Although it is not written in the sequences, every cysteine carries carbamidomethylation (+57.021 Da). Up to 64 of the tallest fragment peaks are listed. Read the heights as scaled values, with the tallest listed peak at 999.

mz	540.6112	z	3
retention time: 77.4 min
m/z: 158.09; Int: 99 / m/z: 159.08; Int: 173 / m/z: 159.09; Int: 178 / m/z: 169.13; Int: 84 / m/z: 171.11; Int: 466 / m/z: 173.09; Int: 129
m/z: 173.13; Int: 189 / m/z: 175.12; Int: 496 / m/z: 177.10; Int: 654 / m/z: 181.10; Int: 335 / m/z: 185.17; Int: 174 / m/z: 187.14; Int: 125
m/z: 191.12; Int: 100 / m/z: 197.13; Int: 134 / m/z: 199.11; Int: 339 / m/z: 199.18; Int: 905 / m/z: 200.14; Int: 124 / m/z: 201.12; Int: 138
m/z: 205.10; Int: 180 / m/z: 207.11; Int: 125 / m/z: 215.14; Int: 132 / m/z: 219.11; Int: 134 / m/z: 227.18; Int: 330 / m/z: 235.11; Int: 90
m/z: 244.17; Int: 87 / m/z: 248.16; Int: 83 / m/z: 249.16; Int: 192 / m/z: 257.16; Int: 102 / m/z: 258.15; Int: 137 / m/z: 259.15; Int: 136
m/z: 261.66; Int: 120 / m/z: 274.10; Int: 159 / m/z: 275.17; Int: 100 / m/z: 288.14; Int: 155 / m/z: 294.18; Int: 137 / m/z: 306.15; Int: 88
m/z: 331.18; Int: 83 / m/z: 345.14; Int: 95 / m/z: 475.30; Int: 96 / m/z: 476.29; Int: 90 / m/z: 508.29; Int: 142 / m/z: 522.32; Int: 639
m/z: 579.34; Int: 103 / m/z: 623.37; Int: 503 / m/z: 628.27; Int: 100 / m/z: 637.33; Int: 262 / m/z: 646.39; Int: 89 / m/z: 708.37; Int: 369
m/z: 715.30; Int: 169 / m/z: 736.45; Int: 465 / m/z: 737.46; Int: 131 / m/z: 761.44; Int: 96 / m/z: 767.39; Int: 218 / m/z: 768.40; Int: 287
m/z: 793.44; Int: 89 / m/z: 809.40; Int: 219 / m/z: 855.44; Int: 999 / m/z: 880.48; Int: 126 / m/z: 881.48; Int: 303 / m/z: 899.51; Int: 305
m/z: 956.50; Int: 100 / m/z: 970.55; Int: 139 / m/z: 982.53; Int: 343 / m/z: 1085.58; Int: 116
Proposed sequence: GFTASADAYLTPHIR
Posterior probability: 0.99
Backbone bonds with an ion: 9 of 14
Source protein: 5-oxoprolinase (A0A8R2GCF5)
Location: 236-250
Precursor neutral mass: 1618.812 Da
Residues the ladder does not order: G1-F2, A4-A6, P12-I14
Ion assignments:
- 158.09: y1-NH3
- 175.12: y1
- 177.10: a2
- 205.10: b2
- 261.66: y4++
- 274.10: internal SAD
- 288.14: b3-H2O
- 306.15: b3
- 345.14: internal ASAD
- 522.32: y4
- 623.37: y5
- 708.37: y13++
- 736.45: y6
- 899.51: y7
- 970.55: y8
- 1085.58: y9

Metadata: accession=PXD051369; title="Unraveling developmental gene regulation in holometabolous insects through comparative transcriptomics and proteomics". The biological source of the sample is Bombyx mori. Recorded for this sample: material: whole animal; time: pupa, day 3 post-pupation; stage: pupa. enzyme=trypsin. Spectra were acquired by HCD fragmentation; the instrument was Orbitrap Exploris 480.